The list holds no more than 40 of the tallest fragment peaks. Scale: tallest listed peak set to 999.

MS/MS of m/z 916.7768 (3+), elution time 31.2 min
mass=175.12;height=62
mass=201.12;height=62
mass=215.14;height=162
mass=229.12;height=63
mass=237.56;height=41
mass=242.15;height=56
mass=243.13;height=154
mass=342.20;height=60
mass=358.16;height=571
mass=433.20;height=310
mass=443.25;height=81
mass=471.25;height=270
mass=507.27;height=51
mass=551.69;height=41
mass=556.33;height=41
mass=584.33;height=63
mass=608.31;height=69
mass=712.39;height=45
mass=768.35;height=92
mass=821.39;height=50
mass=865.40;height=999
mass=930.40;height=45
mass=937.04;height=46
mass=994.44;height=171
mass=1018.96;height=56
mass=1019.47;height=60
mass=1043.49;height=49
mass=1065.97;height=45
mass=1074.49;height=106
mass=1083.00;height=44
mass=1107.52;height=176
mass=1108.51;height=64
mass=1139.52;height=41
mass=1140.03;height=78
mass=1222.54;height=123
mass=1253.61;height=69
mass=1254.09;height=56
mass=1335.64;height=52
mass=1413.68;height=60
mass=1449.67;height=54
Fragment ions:
- y1, 175.12
- internal DL-CO, 201.12
- a2, 215.14
- internal DL, 229.12
- internal LQ, 242.15
- b2, 243.13
- internal DLL, 342.20
- b3, 358.16
- y7^2+, 433.20
- a4, 443.25
- b4, 471.25
- y4, 507.27
- a5, 556.33
- b5, 584.33
- y5, 608.31
- b6, 712.39
- y6, 768.35
- b14^2+, 821.39
- y7, 865.40
- y8, 994.44
- y17^2+, 1018.96
- y18-NH3^2+, 1074.49
- y18^2+, 1083.00
- y9, 1107.52
- y10, 1222.54
- y21^2+, 1253.61
- y11, 1335.64
- b12, 1413.68
- y12, 1449.67
Best candidate: IEDLLQSEENKNLDLEPC[+57.0215]TGFQR [very high, 99%]
Mods: carbamidomethylation on C18 | Formula: C116H186N32O43S | Monoisotopic mass: 2747.3072 Da | Error: +0.5 ppm | Matched intensity: 88% | Bonds covered: 15 of 22 | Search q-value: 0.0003 | Protein match: Poly(A)-specific ribonuclease PARN (PARN, O95453) | Residues: 188-210 | Species: Homo sapiens

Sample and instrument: Species sampled: Homo sapiens. Whole-cell lysates or FLAG immunoprecipitates were gel-separated, reduced, alkylated and digested in-gel with trypsin. Analysis used EASY-nLC 1000 nano-LC-MS/MS on a Q Exactive Plus. Experimental condition: strain: HEK293; material: cultured cells; genotype: expressing wild-type SELENON (FLAG-tagged); treatment: sodium selenite; dose: 1 µM; extract: whole-cell lysate, gel-separated. Digestion enzyme: trypsin. Fragmentation was done with HCD.